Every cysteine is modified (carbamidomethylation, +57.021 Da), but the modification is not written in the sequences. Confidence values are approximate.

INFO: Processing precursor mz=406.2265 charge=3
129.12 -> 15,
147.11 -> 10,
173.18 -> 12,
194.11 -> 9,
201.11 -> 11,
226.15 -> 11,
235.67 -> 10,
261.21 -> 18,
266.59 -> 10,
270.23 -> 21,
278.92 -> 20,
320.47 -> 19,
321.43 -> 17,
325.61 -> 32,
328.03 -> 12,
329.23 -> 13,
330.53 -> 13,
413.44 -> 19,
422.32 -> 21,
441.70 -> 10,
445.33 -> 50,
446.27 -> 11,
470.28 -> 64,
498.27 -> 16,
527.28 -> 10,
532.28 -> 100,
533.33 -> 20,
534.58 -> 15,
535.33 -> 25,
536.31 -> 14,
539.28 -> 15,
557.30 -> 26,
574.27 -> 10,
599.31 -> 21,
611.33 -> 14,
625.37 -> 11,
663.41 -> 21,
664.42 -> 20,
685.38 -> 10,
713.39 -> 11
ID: IRAESQSAINK
Match confidence: 99%
Alternatives: none close
Modified residues: none | Formula: C50H89N17O18 | Calculated mass: 1215.6571 Da | Precursor error: +0.4 ppm | Intensity explained: 51% | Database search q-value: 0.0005 | Residues whose order the peaks leave open: I1-R2, A3-E4
Fragment assignments:
y1-H2O 129.12
y1 147.11
b4(2+) 235.67
y2 261.21
y5(2+) 266.59
b2 270.23
b8(2+) 422.32
y4 445.33
y4 13C 446.27
b4 470.28
y5 532.28
y5 13C 533.33
b5-H2O 539.28
b5 557.30
b6 685.38

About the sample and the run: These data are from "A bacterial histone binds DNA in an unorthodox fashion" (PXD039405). Sample conditions: organism: Bdellovibrio bacteriovorus; material: cells; extract: sucrose gradient top fraction (soluble cytosolic proteins); method: LTQ Orbitrap Velos, CID, 120 min stepped gradient. Proteolysis was carried out with trypsin. Frag. method: CID. Fragment tolerance: 0.5 m/z.